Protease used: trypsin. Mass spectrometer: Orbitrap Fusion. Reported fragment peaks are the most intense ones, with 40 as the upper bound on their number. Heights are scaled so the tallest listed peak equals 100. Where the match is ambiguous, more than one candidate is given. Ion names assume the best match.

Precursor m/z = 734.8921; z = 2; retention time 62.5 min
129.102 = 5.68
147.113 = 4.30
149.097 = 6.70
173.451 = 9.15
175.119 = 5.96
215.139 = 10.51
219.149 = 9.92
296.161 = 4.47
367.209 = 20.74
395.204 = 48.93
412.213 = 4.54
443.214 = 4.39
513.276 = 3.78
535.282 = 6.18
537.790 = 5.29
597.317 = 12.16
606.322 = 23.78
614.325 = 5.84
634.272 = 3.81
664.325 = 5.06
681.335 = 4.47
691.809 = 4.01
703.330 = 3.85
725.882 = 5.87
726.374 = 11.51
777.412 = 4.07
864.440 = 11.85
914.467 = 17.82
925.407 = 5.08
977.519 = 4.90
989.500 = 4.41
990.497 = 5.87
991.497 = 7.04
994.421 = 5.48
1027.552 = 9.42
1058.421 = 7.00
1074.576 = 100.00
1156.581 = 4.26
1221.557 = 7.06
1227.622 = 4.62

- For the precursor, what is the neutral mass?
  The expression (m/z − 1.00728) × 2 evaluates to 1467.770 Da.

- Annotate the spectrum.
  1074.576 (y10), 395.204 (b4), 606.322 (y11(2+)), 367.209 (a4), 597.317 (b12(2+)), 864.440 (y8), 726.374 (prec-NH3(2+)), 535.282 (y5), 175.119 (y1), 725.882 (prec-H2O(2+)), 537.790 (y10(2+)), 664.325 (y6), 977.519 (y9), 777.412 (y7)

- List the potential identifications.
  TGVHPISLETASTR
Confidence in the match: 99%
Alternative assignments: n/a

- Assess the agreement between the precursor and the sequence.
  theoretical_mz=734.8914; error=+1.0 ppm.

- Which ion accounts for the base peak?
  m/z 1074.576: y10, the last 10 residues (PISLETASTR), charge 1+.

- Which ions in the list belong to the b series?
  b4 and b12.